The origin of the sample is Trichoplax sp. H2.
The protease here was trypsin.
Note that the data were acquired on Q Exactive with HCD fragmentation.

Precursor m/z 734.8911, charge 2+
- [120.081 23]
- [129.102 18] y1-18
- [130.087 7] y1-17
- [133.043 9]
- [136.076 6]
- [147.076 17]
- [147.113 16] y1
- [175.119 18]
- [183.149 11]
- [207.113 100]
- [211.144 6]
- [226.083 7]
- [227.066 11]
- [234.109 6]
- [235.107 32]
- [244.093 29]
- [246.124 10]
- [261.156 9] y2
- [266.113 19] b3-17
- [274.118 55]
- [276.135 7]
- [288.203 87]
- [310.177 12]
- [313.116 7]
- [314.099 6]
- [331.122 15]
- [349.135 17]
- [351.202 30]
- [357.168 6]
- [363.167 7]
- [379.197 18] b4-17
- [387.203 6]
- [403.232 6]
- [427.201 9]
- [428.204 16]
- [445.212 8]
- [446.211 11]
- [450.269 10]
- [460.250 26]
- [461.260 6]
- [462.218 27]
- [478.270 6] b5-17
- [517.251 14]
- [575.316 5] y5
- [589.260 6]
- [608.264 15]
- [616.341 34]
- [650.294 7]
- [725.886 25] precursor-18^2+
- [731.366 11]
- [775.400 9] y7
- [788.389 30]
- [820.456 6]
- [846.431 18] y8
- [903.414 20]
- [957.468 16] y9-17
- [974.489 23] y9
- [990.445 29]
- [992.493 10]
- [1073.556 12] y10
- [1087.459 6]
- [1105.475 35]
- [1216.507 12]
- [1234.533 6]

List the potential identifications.
* QGPLVQAAENSINK (prob. 99%)

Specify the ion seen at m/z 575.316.
m/z 575.316 is y5: the last 5 residues (NSINK), charge 1+.

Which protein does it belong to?
Retinol dehydrogenase 8 (TRIADDRAFT_23081, B3RRH8, Trichoplax adhaerens), residues 42 to 55.

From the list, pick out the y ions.
y1, y2, y5, y7, y8, y9 and y10.